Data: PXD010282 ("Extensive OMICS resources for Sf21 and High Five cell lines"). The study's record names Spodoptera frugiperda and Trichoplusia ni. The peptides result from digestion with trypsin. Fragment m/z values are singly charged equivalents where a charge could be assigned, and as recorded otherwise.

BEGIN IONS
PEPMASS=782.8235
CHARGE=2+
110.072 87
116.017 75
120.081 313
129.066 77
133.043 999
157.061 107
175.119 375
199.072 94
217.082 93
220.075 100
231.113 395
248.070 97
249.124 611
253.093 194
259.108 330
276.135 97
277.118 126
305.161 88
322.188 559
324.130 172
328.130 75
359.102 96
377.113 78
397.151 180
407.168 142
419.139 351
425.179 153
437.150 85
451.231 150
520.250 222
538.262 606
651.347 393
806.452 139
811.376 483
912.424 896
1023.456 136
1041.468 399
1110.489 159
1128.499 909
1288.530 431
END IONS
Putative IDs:
1. EFC(cam)SETC(cam)LSEFR | 99%
Modified residues: carbamidomethylation on C3 and carbamidomethylation on C7; Theoretical neutral mass: 1563.6334 Da; Precursor error: -0.6 ppm; Backbone bonds with an ion: 10 of 11; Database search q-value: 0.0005
Peak annotations: 120.081 [F immonium], 133.043 [C(cam) immonium], 175.119 [y1+], 199.072 [internal-SE-H2O], 217.082 [internal-SE], 220.075 [internal-C(cam)S-CO], 248.070 [internal-C(cam)S], 249.124 [a2+], 259.108 [b2-H2O+], 277.118 [b2+], 305.161 [y2-NH3+], 322.188 [y2+], 359.102 [internal-C(cam)SE-H2O], 377.113 [internal-C(cam)SE], 419.139 [b3-H2O+], 437.150 [b3+], 451.231 [y3+], 520.250 [y4-H2O+], 538.262 [y4+], 651.347 [y5+], 811.376 [y6+], 912.424 [y7+], 1023.456 [y8-H2O+], 1041.468 [y8+], 1110.489 [y9-H2O+], 1128.499 [y9+], 1288.530 [y10+]